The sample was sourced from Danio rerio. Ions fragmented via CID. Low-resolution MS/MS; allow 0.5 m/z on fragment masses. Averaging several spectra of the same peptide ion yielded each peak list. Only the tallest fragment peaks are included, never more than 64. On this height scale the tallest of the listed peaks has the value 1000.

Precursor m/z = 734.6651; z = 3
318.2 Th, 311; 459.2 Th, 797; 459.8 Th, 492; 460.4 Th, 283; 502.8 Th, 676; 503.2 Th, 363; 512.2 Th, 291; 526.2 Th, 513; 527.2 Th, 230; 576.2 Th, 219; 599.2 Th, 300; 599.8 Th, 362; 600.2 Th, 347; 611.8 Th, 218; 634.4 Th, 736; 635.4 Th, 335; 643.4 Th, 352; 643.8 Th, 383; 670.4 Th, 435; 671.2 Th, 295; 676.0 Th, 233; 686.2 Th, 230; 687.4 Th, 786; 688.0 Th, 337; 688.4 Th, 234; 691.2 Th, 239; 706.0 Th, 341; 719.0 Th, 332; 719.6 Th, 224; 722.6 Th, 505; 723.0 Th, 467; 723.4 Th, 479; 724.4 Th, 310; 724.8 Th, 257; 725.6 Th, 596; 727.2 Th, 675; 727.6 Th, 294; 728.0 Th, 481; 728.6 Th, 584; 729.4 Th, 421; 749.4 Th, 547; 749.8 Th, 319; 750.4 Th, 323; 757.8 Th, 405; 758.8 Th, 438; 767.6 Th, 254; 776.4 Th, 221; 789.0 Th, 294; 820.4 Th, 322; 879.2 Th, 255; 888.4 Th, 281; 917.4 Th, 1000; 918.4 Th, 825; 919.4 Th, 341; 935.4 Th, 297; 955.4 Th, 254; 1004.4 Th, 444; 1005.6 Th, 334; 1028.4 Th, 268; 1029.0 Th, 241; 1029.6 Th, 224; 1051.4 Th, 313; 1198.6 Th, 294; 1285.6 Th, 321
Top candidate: QAMDQISGGYFSPADPDQFK (very strong)
Modified residues: none; Elemental formula: C97H140N24O33S; Backbone bonds with an ion: 10 of 19; Order taken from the database: Q1-D4, Q5-I6, S7-G9, P16-Q18, F19-K20
Interpreted peaks: 634.4 -> y5, 749.4 -> y6 +D, 820.4 -> y7 +A, 917.4 -> y8 +P, 1004.4 -> y9 +S, 502.8 -> y9^2, 576.2 -> y10^2 +F, 758.8 -> y14^2, 879.2 -> y16^2 +QI, 687.4 -> b6, 888.4 -> b9 +SGG, 1051.4 -> b10 +Y, 526.2 -> b10^2, 1198.6 -> b11 +F, 599.8 -> b11^2, 1285.6 -> b12 +S, 643.4 -> b12^2, 727.6 -> b14^2 +PA, 955.4 -> b18^2, 635.4 -> y5 iso1, 1005.6 -> y9 iso1